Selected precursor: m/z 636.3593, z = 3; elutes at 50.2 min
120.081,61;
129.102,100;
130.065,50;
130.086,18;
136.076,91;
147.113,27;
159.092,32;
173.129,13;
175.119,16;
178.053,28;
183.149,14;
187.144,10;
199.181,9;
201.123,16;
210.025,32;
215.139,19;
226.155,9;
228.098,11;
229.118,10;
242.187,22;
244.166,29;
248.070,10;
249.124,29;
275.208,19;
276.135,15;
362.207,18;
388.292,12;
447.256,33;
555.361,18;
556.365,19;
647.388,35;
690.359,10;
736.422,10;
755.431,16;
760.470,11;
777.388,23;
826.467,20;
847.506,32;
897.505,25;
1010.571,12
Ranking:
- KVDIIADAAYSIFQKPK | very strong
Modified residues: none; Chemical formula: C89H143N21O25; Theoretical neutral mass: 1906.0564 Da; Backbone bonds with an ion: 8 of 16; Species: Homo sapiens
Peak assignments:
147.11: y1
244.17: y2
647.39: y5
760.47: y6
847.51: y7
1010.57: y8
755.43: b7
826.47: b8
897.51: b9
129.10: y1-H2O
130.09: y1-NH3
226.16: y2-H2O
120.08: Imm-F
136.08: Imm-Y

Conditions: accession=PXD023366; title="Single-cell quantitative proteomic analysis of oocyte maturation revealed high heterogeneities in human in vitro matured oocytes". The analysed material came from Homo sapiens. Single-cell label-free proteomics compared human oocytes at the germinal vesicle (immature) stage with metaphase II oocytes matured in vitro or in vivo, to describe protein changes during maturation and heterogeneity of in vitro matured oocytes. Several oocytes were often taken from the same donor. Sample details: material: oocyte (single cell); time: germinal vesicle stage; treatment: none (immature). Digested with trypsin. How were the spectra acquired? On Q Exactive HF, using HCD.